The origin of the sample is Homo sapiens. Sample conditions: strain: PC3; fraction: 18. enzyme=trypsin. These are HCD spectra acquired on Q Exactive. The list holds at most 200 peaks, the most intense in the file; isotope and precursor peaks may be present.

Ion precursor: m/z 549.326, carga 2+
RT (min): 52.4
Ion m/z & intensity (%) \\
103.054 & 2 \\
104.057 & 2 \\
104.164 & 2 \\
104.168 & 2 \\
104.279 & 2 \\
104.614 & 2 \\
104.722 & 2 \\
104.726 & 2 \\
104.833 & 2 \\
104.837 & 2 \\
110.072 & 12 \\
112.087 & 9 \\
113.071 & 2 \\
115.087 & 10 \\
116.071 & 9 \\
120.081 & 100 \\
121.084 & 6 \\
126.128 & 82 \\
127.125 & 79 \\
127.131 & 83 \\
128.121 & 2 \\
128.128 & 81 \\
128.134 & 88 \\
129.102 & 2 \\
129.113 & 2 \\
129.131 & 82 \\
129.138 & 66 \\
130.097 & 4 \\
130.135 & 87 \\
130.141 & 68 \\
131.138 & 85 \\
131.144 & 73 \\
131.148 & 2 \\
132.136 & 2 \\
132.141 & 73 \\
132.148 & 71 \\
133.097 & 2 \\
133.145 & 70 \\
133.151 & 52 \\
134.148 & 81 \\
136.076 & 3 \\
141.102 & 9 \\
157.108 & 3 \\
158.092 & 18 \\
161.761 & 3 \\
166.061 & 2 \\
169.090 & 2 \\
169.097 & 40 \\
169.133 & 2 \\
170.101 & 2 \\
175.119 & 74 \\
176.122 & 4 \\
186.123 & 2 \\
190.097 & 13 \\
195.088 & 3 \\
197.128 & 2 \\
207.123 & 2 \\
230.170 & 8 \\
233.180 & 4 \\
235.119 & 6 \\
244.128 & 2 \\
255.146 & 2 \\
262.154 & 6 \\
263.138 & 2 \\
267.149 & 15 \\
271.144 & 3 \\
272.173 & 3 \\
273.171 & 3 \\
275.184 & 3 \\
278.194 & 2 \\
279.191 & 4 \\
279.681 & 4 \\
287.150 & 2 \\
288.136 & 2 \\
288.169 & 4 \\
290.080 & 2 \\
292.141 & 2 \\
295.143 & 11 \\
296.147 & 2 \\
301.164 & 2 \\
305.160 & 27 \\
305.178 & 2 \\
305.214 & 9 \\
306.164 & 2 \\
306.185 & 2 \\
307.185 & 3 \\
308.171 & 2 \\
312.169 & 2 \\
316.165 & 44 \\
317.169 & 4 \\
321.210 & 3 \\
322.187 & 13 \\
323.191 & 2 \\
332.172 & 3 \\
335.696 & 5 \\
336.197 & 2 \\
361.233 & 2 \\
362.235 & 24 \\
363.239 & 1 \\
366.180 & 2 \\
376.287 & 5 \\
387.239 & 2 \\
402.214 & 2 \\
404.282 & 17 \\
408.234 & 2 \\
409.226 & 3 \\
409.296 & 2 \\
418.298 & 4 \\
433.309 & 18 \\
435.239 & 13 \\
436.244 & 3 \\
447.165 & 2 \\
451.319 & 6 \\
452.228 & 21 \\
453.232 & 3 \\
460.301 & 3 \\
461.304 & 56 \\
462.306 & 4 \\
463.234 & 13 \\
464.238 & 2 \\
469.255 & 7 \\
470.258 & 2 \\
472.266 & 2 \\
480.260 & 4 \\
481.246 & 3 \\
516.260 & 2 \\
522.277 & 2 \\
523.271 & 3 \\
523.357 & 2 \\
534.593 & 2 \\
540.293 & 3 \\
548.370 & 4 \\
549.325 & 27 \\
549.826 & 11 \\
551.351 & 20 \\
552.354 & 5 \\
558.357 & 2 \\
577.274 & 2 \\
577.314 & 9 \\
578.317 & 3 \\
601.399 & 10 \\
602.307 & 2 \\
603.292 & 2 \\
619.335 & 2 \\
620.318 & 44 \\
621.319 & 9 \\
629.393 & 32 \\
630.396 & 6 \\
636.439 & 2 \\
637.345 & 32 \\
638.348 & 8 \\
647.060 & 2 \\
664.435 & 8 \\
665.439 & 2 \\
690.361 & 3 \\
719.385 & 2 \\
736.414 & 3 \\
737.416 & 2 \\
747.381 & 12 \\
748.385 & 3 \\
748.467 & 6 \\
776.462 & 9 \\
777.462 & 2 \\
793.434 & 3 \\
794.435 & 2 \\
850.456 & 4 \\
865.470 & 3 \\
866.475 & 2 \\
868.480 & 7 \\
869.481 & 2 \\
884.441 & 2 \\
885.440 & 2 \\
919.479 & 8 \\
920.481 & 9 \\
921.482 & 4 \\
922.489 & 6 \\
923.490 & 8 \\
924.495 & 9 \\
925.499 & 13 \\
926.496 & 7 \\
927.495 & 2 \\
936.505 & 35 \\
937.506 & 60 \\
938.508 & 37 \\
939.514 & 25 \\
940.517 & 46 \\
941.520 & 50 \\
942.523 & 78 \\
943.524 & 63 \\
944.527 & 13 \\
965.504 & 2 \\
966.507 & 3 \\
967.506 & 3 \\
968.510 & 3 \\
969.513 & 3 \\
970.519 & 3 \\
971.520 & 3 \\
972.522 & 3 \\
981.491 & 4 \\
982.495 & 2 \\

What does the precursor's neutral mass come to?
1096.637 Da, obtained as 2 × (m/z − 1.00728).

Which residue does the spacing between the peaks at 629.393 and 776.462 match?
The gap equals 147.069 and corresponds to phenylalanine (F), which has a residue mass of 147.068.

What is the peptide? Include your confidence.
[+304.2071]-GVPAFFR - firm

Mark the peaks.
175.119 y1 | 322.187 y2 | 469.255 y3 | 540.293 y4 | 637.345 y5 | 736.414 y6 | 362.235 b1 | 461.304 b2 | 558.357 b3 | 629.393 b4 | 776.462 b5 | 157.108 y1-H2O | 158.092 y1-NH3 | 305.160 y2-NH3 | 452.228 y3-NH3 | 523.271 y4-NH3 | 620.318 y5-NH3 | 719.385 y6-NH3 | 433.309 a2 | 601.399 a4 | 748.467 a5 | 549.325 precursor++ | 316.165 int. PAF | 366.180 int. AFF | 463.234 int. PAFF | 112.087 R-NH3 immonium | 120.081 F immonium | 129.113 R immonium | 305.214 whole tag | 126.128 tag reporter | 127.125 tag reporter | 127.131 tag reporter | 128.128 tag reporter | 128.134 tag reporter | 129.131 tag reporter | 129.138 tag reporter | 130.135 tag reporter | 130.141 tag reporter | 131.138 tag reporter | 131.144 tag reporter | 131.148 tag reporter | 132.136 tag reporter | 132.141 tag reporter | 132.148 tag reporter | 133.145 tag reporter | 133.151 tag reporter | 134.148 tag reporter | 121.084 F immonium M+1 | 176.122 y1 M+1 | 306.164 y2-NH3 M+1 | 317.169 int. PAF M+1 | 323.191 y2 M+1 | 363.239 b1 M+1 | 453.232 y3-NH3 M+1 | 462.306 b2 M+1 | 464.238 int. PAFF M+1 | 470.258 y3 M+1 | 549.826 precursor++ M+1 | 621.319 y5-NH3 M+1 | 630.396 b4 M+1 | 638.348 y5 M+1 | 737.416 y6 M+1 | 777.462 b5 M+1

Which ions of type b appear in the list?
b1, b2, b3, b4 and b5.

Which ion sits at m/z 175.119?
The peak at m/z 175.119 is the ion y1, which here means the last residue (R), charge 1+.

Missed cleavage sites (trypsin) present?
It has none.

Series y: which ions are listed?
y1, y2, y3, y4, y5 and y6.